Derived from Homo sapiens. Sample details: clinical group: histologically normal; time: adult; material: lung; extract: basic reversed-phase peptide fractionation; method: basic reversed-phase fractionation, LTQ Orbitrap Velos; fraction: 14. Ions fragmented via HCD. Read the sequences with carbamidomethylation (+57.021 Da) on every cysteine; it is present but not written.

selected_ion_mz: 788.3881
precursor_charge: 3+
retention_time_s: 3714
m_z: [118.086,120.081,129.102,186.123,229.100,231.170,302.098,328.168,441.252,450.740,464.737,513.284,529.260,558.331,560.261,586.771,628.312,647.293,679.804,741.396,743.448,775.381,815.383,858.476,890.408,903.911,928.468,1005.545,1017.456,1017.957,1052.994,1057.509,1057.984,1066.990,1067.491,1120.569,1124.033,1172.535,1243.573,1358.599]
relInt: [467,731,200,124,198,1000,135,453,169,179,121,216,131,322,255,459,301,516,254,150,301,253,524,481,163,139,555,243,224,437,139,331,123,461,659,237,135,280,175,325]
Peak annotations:
* 118.086 = y1 +V
* 231.170 = y2 +L
* 558.331 = y5 +PMV
* 743.448 = y7 +GK
* 858.476 = y8 +D
* 1005.545 = y9 +F
* 1120.569 = y10 +D
* 560.261 = b5
* 647.293 = b6 +S
* 815.383 = b8 +PA
* 928.468 = b9 +L
* 464.737 = b9^2
* 1057.509 = b10 +E
* 529.260 = b10^2
* 1172.535 = b11 +D
* 586.771 = b11^2
* 1243.573 = b12 +A
* 1358.599 = b13 +D
* 679.804 = b13^2
* 1017.456 = b19^2
* 1066.990 = b20^2 +V
* 1057.984 = b20-18^2
* 186.123 = int(GK)
* 229.100 = int(PM)
* 302.098 = int(DAD)
* 328.168 = int(PMV)
* 441.252 = int(PMVL)
* 120.081 = immonium F
* 1017.957 = b19^2 isotope
* 1067.491 = b20^2 isotope
Putative peptide: FGAFHSPALEDADFDGKPMVLV
Match confidence: 99%
Alternatives: nothing close
Modified residues: none
Calculated monoisotopic mass: 2362.1304 Da
Bond coverage: 14 of 21
Protein match: EH domain-containing protein 2 (EHD2, Q9NZN4)
Residues: 42-63
Neutral mass: 2362.142 Da
Stretches of unproven order: F1-H5, P7-A8, G16-K17, P18-M19